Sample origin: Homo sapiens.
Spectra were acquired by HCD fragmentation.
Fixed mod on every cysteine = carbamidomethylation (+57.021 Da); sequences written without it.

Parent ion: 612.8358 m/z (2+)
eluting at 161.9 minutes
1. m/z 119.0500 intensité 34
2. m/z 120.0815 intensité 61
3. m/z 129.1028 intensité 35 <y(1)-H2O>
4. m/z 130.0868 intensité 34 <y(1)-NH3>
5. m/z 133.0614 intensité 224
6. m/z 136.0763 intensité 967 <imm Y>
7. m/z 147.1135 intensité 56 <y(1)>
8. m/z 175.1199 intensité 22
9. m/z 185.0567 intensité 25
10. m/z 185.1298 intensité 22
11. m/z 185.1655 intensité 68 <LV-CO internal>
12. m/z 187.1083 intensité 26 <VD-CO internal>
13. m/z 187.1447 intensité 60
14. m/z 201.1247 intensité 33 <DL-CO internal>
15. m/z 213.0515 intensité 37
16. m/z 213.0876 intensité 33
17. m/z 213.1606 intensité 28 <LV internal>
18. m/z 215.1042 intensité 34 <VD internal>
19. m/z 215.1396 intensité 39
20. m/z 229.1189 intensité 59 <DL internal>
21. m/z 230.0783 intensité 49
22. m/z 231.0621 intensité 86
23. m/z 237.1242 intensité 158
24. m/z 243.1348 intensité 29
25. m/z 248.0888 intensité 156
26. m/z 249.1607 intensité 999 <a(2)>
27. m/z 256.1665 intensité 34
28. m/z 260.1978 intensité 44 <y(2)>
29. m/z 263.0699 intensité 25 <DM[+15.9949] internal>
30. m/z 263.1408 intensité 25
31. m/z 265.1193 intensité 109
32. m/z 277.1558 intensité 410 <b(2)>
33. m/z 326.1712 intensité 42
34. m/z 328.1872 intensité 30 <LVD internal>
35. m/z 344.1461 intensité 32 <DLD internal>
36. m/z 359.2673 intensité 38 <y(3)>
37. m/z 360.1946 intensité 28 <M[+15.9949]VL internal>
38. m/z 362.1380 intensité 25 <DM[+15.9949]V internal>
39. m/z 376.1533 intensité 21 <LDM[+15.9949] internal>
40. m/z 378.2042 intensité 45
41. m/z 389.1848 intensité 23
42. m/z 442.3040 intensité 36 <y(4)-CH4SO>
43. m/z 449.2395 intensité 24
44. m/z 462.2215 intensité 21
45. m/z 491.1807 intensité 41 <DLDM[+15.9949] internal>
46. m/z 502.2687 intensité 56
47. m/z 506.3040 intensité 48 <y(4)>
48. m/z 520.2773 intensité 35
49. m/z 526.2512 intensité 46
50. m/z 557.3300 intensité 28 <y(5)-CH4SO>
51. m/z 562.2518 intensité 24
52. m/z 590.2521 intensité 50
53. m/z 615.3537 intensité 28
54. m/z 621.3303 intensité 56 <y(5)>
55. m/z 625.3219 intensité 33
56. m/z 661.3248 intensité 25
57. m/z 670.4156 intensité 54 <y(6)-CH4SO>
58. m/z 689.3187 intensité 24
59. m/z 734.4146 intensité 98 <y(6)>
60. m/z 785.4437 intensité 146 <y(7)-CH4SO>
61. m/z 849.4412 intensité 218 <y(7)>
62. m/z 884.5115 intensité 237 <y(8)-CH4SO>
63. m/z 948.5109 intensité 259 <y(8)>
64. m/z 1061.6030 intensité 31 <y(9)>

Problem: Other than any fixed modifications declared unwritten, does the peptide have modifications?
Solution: Yes. Present: oxidation on M7.

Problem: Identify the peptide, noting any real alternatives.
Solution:
1. YLVDLDM[+15.9949]VLK - 99%

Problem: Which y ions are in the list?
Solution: y1, y2, y3, y4, y5, y6, y7, y8 and y9.

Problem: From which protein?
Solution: Aldehyde dehydrogenase, mitochondrial (ALDH2, P05091), residues 135 to 144.